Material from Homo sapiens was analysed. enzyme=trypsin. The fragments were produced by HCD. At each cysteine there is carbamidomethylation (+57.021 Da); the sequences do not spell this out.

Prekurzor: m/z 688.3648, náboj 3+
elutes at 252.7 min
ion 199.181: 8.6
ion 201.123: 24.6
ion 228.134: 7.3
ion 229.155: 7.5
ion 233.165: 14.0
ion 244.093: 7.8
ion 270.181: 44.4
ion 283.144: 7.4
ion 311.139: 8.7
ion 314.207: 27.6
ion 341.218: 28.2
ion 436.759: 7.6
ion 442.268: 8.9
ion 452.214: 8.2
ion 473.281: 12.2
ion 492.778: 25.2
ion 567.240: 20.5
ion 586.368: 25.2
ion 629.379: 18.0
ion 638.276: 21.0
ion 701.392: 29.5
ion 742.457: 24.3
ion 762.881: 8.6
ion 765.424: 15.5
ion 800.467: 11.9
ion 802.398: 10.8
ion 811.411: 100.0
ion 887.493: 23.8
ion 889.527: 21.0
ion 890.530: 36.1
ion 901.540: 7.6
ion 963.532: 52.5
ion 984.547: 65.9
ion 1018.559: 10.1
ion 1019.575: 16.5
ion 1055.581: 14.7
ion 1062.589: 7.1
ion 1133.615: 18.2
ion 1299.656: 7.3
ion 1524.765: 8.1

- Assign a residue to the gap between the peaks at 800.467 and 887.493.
  The difference is 87.026, which corresponds to serine (S), residue mass 87.032.

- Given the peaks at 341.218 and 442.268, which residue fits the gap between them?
  gap=101.050; residue=threonine (T); residue mass=101.048

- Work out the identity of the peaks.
  y4 473.281
y5 +I 586.368
y6 +D 701.392
y7 +V 800.467
y8 +S 887.493
y9 +P 984.547
y9++ 492.778
y10 +A 1055.581
y12 +ED 1299.656
y14 +PQ 1524.765
y14++ 762.881
y15++ +P 811.411
b2 +[+43.0058]-IL 270.181
b3 +A 341.218
b4 +T 442.268
y15-H2O++ 802.398
NI internal 228.134
PPQE internal 452.214
PPQED internal 567.240
PPQEDA internal 638.276

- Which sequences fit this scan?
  {"[+43.0058]-ILATPPQEDAPSVDIANIR": 0.99}